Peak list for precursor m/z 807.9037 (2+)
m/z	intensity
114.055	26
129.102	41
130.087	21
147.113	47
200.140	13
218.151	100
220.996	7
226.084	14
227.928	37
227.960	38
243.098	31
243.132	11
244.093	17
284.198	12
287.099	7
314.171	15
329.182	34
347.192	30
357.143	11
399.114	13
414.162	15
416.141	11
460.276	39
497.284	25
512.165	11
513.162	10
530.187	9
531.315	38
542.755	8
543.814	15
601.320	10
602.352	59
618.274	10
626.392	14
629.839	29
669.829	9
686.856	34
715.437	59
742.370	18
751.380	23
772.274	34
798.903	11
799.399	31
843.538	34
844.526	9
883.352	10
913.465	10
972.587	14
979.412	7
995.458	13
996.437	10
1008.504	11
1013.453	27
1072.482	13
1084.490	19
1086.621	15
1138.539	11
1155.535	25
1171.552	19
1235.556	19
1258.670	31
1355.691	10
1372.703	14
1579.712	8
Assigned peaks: b1 (114.055); y1-H2O (129.102); y1-NH3 (130.087); y1 (147.113); y2-H2O (200.140); y2 (218.151); internal-EN-H2O (226.084); b2 (243.098); internal-EN (244.093); internal-NGD (287.099); internal-ALE (314.171); y3-H2O (329.182); y3 (347.192); b3 (357.143); b4 (414.162); internal-ENGD (416.141); y4 (460.276); b5-NH3 (512.165); y5 (531.315); b10^2 (542.755); y10^2 (543.814); y11^2 (601.320); y6 (602.352); y12^2 (629.839); y13^2 (686.856); y7 (715.437); y14-H2O^2 (742.370); y14^2 (751.380); b7 (772.274); precursor-H2O^2 (798.903); precursor-NH3^2 (799.399); y8 (843.538); b8-NH3 (883.352); y9 (972.587); b9-H2O (995.458); b9-NH3 (996.437); b9 (1013.453); b10 (1084.490); y10 (1086.621); b11 (1155.535); y12 (1258.670); y13-NH3 (1355.691); y13 (1372.703)
Possible peptides:
  [Acetyl]-AENGDNEKLAALEAK (high)
Chemical formula: C67H111N19O27
Calculated monoisotopic mass: 1613.7897 Da
Precursor mass error: +2.0 ppm
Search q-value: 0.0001
Observed mass: 1613.793 Da
Order not shown by the fragments: none

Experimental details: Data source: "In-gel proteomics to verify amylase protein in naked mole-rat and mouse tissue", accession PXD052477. Species listed for the study: Mus musculus and Heterocephalus glaber. Recorded for this sample: extract: in-gel tryptic digest. Proteolysis: trypsin. The measurements used Orbitrap Exploris 480 as the mass spectrometer and HCD for fragmentation.